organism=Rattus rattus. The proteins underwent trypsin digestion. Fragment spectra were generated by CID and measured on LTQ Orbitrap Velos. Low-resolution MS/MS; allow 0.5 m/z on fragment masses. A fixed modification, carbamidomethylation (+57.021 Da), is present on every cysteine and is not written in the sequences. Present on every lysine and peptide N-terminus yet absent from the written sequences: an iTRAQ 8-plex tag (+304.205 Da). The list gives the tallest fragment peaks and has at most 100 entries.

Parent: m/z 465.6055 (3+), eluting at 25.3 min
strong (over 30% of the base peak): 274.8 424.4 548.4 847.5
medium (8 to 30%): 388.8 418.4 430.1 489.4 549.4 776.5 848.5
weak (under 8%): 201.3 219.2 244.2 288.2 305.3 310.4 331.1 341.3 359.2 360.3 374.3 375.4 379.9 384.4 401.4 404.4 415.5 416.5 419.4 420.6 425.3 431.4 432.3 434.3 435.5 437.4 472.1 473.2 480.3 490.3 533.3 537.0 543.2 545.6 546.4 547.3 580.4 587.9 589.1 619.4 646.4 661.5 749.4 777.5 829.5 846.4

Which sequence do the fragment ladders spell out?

Converting the precursor at m/z 465.6055 (3+) to neutral mass gives 1393.795 Da.

Start at 1.007 (a proton) and follow the b series from the N-terminus:
b1 418.4: +417.4 = L/I with the terminal +304.21
b2 489.4: +71.0 = A
b3 546.4: +57.0 = G
b5 776.5: +230.1 = possibly D + D, or E + T, or M + V
b6 847.5: +71.0 = A
Remaining mass between the last b ion and MH+ - H2O: 529.3 = possibly K(+304.21) + P

That gives LAG[gap 230.1]A[gap 529.3]; these steps do not settle the rest. I and L are not distinguished.

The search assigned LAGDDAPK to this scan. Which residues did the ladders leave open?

DD weighs 230.054, for the gap of 230.1.
PK[iTRAQ8plex] weighs 529.353, for the gap of 529.3.
Peptide mass: 1393.803 Da (calculated).

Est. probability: 0.95
Interpreted peaks:
  274.8 y2^2+
  310.4 y3^2+
  388.8 b5^2+
  415.5 b6-18^2+
  418.4 b1
  419.4 b1 M+1
  424.4 b6^2+
  489.4 b2
  490.3 b2 M+1
  546.4 b3
  548.4 y2
  549.4 y2 M+1
  776.5 b5
  777.5 b5 M+1
  829.5 b6-18
  847.5 b6
  848.5 b6 M+1